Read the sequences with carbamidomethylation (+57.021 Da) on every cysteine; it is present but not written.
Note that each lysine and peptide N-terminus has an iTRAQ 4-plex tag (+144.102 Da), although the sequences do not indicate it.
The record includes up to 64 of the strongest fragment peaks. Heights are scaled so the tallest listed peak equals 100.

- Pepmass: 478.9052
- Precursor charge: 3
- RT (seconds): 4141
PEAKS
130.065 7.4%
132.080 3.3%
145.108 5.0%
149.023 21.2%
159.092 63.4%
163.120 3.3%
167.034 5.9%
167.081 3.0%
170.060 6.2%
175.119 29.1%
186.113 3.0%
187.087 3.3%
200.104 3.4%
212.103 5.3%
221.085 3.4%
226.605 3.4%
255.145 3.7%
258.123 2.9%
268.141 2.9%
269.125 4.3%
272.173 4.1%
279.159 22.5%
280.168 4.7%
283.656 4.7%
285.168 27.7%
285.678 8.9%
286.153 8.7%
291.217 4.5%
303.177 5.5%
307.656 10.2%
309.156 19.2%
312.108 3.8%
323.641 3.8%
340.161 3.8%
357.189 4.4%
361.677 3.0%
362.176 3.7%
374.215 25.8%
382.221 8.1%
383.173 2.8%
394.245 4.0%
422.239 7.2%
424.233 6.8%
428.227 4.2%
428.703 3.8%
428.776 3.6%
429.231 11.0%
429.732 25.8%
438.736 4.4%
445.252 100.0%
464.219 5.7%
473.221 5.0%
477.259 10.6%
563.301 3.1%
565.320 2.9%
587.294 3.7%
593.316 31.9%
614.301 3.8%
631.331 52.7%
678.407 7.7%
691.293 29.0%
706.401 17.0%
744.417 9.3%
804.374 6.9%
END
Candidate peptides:
#1 S[Phospho]APPNLWAAQR | confident
Mods: phosphorylation on S1
Bonds covered: 8 of 10
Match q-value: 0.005
Taxon: Homo sapiens
Observed mass: 1433.694 Da
Fragment ions: 445.252: y_4, 159.092: imm(W), 631.331: y_5, 593.316: b_5-98, 175.119: y_1, 691.293: b_5, 285.168: b_2-98, 429.732: y_7(2+), 374.215: y_3, 309.156: internal-PPN, 706.401: b_6-98, 307.656: y_5-17(2+), 744.417: y_6, 286.153: y_2-17, 382.221: b_3-98, 422.239: internal-PPNL, 804.374: b_6, 303.177: y_2, 212.103: internal-PN, 145.108: tag ion, 357.189: y_3-17, 428.227: y_4-17, 312.108: b_1, 614.301: y_5-17, 200.104: internal-AQ, 258.123: internal-WA

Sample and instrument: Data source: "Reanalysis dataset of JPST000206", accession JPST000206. The sample derives from Homo sapiens. Digestion protease: trypsin. MS/MS acquired on LTQ Orbitrap Velos.